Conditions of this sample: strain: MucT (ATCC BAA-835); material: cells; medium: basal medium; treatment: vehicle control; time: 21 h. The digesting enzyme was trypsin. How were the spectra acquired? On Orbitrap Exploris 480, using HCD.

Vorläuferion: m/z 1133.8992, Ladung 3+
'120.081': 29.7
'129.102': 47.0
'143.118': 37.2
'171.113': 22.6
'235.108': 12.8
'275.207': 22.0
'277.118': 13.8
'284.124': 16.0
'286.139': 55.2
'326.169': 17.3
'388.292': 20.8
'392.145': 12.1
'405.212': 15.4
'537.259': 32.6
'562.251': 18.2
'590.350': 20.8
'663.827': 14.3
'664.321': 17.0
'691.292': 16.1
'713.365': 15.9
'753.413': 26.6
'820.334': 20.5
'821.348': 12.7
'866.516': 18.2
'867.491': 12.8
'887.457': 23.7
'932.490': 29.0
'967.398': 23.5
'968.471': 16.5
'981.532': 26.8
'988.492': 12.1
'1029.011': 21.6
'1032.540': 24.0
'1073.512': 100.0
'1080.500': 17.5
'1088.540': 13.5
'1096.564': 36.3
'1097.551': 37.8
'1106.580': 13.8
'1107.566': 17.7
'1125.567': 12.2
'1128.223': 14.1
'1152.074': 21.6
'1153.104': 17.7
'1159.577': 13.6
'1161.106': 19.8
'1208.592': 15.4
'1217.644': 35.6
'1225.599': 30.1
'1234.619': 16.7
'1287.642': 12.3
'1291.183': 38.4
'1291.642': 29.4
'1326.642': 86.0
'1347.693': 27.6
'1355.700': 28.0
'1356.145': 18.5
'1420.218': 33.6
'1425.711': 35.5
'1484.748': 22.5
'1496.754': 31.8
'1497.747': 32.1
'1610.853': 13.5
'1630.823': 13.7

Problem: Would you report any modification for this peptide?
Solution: No, none.

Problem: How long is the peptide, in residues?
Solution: Number of residues: 29.

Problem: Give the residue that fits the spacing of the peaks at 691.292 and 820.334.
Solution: The gap comes to 129.042. The residue that fits is glutamate (E), residue mass 129.043.

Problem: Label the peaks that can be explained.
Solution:
Imm-F 120.081
y1-H2O 129.102
a2 143.118
b2 171.113
y2 275.207
internal-FE 277.118
b3 286.139
internal-PDI 326.169
y3 388.292
internal-DFE 392.145
b5 562.251
y5 590.350
y11++ 663.827
b6 691.292
y12++ 713.365
y6 753.413
b7 820.334
b8 967.398
y8 981.532
b18-NH3++ 1029.011
b9 1080.500
y9 1096.564
parent-NH3+++ 1128.223
y20-NH3++ 1152.074
y10 1225.599
y11 1326.642
y12 1425.711
y13 1496.754
y13 13C 1497.747

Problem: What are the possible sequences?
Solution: GLDFEEEFLQEKPDILAVTEDDLYSDIKK
Confidence: 99%

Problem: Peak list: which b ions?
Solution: b2, b3, b5, b6, b7, b8 and b9.

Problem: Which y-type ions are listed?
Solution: y2, y3, y5, y6, y8, y9, y10, y11, y12 and y13.